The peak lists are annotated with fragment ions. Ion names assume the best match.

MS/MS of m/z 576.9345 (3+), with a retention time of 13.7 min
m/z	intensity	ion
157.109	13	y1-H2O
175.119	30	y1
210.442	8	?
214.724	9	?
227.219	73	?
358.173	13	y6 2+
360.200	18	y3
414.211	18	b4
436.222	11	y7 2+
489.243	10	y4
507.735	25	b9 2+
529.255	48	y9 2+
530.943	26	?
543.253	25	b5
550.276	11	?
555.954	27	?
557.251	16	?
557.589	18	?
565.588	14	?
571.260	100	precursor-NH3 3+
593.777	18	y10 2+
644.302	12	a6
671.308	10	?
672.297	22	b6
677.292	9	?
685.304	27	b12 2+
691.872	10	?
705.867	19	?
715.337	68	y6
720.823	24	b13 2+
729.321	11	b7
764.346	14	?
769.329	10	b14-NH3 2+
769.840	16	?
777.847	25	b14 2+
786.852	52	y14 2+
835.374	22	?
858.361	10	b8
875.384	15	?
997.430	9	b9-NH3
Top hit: RGAEEEGERPEEANR, almost certain
Elemental formula: C67H109N25O29; Precursor error: -0.4 ppm; Backbone bonds with an ion: 11 of 14; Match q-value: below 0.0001; Stretches of unproven order: G2-E4, P10-E11

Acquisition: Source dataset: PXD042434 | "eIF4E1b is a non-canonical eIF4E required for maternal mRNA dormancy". This one is from Danio rerio. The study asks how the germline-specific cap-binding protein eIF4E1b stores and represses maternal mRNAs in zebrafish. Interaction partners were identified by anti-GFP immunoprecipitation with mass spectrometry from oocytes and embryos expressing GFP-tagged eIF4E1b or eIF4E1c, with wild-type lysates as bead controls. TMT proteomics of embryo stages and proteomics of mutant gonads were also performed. The digestion used trypsin. Ion dissociation was performed by HCD.